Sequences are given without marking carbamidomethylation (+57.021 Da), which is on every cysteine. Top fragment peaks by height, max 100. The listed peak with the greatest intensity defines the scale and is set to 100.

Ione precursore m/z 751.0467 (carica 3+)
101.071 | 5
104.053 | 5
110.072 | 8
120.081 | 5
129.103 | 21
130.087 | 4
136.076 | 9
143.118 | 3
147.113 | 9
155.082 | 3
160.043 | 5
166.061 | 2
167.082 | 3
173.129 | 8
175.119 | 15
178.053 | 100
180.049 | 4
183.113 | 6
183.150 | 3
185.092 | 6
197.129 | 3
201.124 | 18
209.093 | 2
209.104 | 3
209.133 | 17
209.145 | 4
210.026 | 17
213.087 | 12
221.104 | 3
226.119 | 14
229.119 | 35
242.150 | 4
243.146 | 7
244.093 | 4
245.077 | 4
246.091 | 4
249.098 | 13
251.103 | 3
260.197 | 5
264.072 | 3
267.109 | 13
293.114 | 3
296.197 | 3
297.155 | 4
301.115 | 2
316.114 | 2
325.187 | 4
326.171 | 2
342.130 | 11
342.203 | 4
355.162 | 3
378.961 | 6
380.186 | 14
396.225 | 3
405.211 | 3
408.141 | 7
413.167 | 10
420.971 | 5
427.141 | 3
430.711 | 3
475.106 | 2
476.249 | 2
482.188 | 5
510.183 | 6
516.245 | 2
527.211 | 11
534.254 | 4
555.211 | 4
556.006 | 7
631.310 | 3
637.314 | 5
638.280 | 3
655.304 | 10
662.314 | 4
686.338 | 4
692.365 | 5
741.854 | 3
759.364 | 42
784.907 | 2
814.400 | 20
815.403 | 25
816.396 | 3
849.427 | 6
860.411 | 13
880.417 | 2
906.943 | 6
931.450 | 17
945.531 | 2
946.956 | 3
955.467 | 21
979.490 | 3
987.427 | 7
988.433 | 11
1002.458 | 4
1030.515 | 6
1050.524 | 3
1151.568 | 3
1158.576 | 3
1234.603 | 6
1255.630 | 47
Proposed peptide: LDLPDEANKPGAVATPQETER 0.50; LDIPDEANKPGAVATPQETER 0.50
Mass alone cannot separate the I and L versions.
Annotated peaks, assuming the first: 1255.63 is y12; 759.36 is y6; 229.12 is b2; 955.47 is y18^2+; 201.12 is a2; 931.45 is y8; 175.12 is y1; 226.12 is internal-PGA; 380.19 is y6^2+; 860.41 is y7; 342.13 is internal-PDE; 527.21 is internal-PDEAN; 655.30 is internal-PDEANK; 413.17 is internal-PDEA; 906.94 is y17^2+; 1030.52 is y9; 849.43 is y16^2+; 637.31 is y18^3+; 692.37 is y13^2+; 101.07 is imm Q; 325.19 is internal-PGAV; 662.31 is y5; 342.20 is b3; 242.15 is internal-AVA; 534.25 is y4; 1158.58 is y11; 946.96 is y18-NH3^2+; 405.21 is y3; 430.71 is y7^2+; 355.16 is internal-PQE; 396.23 is internal-PGAVA; 326.17 is internal-DLP; 316.11 is internal-DEA; 784.91 is y15^2+; 516.25 is y4-H2O

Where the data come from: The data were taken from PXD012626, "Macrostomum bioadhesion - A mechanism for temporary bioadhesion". The sample under study is from Macrostomum lignano. The sample was digested using trypsin. Spectra were recorded on Q Exactive using HCD fragmentation.